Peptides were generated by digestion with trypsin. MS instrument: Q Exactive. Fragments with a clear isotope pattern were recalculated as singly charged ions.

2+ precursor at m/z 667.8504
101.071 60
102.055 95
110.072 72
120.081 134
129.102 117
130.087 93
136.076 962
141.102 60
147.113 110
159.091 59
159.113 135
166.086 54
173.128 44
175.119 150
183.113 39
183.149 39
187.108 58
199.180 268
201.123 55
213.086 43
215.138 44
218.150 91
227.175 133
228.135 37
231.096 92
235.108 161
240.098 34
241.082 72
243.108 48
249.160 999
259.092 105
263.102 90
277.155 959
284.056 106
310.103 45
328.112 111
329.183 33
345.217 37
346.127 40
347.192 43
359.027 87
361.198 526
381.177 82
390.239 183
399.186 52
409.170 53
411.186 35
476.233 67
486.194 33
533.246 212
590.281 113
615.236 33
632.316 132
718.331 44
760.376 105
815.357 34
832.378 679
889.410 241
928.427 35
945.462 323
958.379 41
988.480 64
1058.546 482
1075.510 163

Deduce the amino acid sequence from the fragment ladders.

The precursor is at m/z 667.8504, its charge is 2+, and its neutral mass is 1333.686 Da.

y series, C-terminal end first, starting from the mass of water plus a proton (19.018):
y1 147.113: +128.095 = K
y2 218.150: +71.037 = A
y3 347.192: +129.042 = E
y4 476.233: +129.041 = E
y5 590.281: +114.048 = N
y6 718.331: +128.050 = Q
y7 832.378: +114.047 = N
y8 945.462: +113.084 = L/I
y9 1058.546: +113.084 = L/I
Whole peptide (MH+) minus the last y ion: 276.15 = a gap consistent with L/I + Y

b ions in order from the N-terminus, measured from a proton (1.007):
b2 277.155: +276.148 = a gap consistent with L/I + Y
b3 390.239: +113.084 = L/I

These steps get as far as {276.148}LLNQNEEAK, leaving the gaps open. Each L may be isoleucine.

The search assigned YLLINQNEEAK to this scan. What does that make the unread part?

The gap of 276.148 is YL, calculated 276.147.
Peptide mass: 1333.688 Da (calculated).

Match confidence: 0.99
What each peak is: 101.071 = Imm-Q, 102.055 = Imm-E, 129.102 = y1-H2O, 130.087 = y1-NH3, 136.076 = Imm-Y, 147.113 = y1, 199.180 = int(LL-CO), 201.123 = y2-NH3, 218.150 = y2, 227.175 = int(LL), 228.135 = int(IN), 231.096 = int(EE-CO), 241.082 = int(EE-H2O), 243.108 = int(NQ), 249.160 = a2, 259.092 = int(EE), 277.155 = b2, 329.183 = y3-H2O, 347.192 = y3, 390.239 = b3, 476.233 = y4, 486.194 = int(NQNE), 590.281 = y5, 718.331 = y6, 815.357 = y7-NH3, 832.378 = y7, 928.427 = y8-NH3, 945.462 = y8, 1058.546 = y9